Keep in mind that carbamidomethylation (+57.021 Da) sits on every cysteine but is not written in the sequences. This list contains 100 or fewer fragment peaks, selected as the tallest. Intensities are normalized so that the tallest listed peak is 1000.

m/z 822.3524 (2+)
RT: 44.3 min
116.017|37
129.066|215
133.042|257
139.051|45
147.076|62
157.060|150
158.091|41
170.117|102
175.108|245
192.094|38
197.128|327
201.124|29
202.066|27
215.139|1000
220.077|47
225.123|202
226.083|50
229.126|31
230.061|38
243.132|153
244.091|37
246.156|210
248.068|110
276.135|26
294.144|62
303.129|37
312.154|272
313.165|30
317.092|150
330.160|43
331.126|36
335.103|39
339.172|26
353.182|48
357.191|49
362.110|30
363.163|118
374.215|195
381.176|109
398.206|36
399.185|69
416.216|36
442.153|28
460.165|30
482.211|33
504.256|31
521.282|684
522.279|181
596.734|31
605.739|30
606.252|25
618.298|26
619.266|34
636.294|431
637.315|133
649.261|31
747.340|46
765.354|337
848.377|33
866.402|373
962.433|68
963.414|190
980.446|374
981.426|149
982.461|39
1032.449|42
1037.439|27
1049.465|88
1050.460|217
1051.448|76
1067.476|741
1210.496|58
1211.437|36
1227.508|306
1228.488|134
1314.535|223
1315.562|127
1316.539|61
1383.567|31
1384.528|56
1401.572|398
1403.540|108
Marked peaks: [(246.156, "y2"), (374.215, "y3"), (521.282, "y4"), (765.354, "y6"), (866.402, "y7"), (980.446, "y8"), (1067.476, "y9"), (1227.508, "y10"), (1314.535, "y11"), (1401.572, "y12"), (243.132, "b2"), (158.091, "y1-NH3"), (357.191, "y3-NH3"), (504.256, "y4-NH3"), (618.298, "y5-H2O"), (747.340, "y6-H2O"), (962.433, "y8-H2O"), (963.414, "y8-NH3"), (482.211, "y8-NH3++"), (1049.465, "y9-H2O"), (605.739, "y10-NH3++"), (649.261, "y11-NH3++"), (1383.567, "y12-H2O"), (225.123, "b2-H2O"), (312.154, "b3-H2O"), (399.185, "b4-H2O"), (215.139, "a2"), (201.124, "IS internal"), (220.077, "SC-CO internal"), (230.061, "SC-H2O internal"), (248.068, "SC internal"), (276.135, "FQ internal"), (303.129, "SNT internal"), (317.092, "SSC-H2O internal"), (335.103, "SSC internal"), (460.165, "NTED internal"), (133.042, "imm(C(cam))")]
Interpretation: EISSCSNTEDFQAR (99%)
Chemical formula: C65H102N20O28S
Monoisotopic mass: 1642.6893 Da
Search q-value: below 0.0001
From protein: Serine--tRNA ligase (serS, Q04M63)
Order taken from the database: E1-I2, E9-D10, A13-R14

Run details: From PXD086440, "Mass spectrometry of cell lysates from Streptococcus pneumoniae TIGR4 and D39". The study's record names Streptococcus pneumoniae TIGR4 and Streptococcus pneumoniae D39. Conditions of this sample: strain: D39; genotype: wild type; material: cell lysate; extract: size-exclusion fractions 4-5, >10 kDa, SDS-PAGE band. The protease here was trypsin. The data come from Q Exactive HF.